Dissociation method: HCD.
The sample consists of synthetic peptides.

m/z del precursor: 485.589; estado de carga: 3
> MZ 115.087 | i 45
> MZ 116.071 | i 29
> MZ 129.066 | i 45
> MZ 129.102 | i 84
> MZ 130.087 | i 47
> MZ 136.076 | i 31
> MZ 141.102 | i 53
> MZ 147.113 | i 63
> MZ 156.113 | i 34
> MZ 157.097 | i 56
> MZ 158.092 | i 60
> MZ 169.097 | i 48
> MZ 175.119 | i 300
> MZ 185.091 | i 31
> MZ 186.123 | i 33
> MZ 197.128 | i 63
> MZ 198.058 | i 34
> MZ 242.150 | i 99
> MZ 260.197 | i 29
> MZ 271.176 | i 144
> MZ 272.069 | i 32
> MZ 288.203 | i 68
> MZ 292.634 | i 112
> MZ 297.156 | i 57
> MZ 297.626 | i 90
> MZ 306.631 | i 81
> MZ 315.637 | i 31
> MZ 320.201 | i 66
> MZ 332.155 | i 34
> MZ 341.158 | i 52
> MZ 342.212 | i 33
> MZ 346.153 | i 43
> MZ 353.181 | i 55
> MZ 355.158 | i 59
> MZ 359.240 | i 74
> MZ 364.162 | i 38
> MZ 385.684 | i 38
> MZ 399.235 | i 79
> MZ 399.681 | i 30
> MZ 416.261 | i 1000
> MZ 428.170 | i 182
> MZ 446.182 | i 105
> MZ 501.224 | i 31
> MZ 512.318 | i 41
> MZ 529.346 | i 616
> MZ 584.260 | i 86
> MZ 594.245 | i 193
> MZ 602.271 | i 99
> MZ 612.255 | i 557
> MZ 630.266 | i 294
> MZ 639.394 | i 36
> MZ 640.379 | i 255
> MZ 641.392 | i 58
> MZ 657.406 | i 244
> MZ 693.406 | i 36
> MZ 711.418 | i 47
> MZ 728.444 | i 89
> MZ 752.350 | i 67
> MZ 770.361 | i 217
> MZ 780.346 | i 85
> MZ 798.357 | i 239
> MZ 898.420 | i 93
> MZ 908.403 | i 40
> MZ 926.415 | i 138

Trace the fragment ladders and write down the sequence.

A neutral mass of 1453.745 Da follows from the precursor at m/z 485.589 with charge 3+.

y ladder, read from the C-terminal end, beginning with water plus a proton (19.018):
y1 175.119: +156.101 = R
y2 288.203: +113.084 = L/I
y3 359.240: +71.037 = A
y4 416.261: +57.021 = G
y5 529.346: +113.085 = L/I
y6 657.406: +128.060 = Q
y7 728.444: +71.038 = A
MH+ exceeds the last y ion by 726.31, corresponding to unidentified residues

Series: b; read from: N-terminus; start: a proton (1.007):
b ion 446.182: +445.175 = unidentified residues
b ion 630.266: +184.084 = a gap that may be P + S (this step gives no order)
b ion 798.357: +168.091 = a gap that may be A + P (this step gives no order)
b ion 926.415: +128.058 = Q

Across the two ladders, b 630.266 to the complement of y 728.444: 97.05 = P

From these steps alone: {445.175}{184.084}PAQLGALR. L stands for leucine or isoleucine, which have the same mass.

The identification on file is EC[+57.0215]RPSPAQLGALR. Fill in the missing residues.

EC[+57.0215]R weighs 445.174, for the gap of 445.175.
PS weighs 184.085, for the gap of 184.084.
Peptide mass: 1453.746 Da (calculated).

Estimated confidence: 99%
Explained peaks:
y4 416.261
y5 529.346
b5-H2O 612.255
y1 175.119
b5 630.266
y6-NH3 640.379
y6 657.406
b7 798.357
a7 770.361
b3-H2O 428.170
y2-NH3 271.176
b8 926.415
b3 446.182
int. QL 242.150
a5 602.271
a8 898.420
y7 728.444
b7-H2O 780.346
b5-H2O 2+ 306.631
y4-NH3 399.235
y3 359.240
y2 288.203
y1-NH3 158.092
b6-H2O 2+ 355.158
int. PAQ 297.156
int. PS-CO 157.097
int. PSPA 353.181
int. PA-CO 141.102
int. PA 169.097
y7-NH3 711.418
int. GA 129.066
y5-NH3 512.318
b8-H2O 908.403
b6 2+ 364.162
y3-NH3 342.212
b2-H2O 272.069
int. PS 185.091
b5 2+ 315.637
int. C[+57.0215]RPS 501.224
b7 2+ 399.681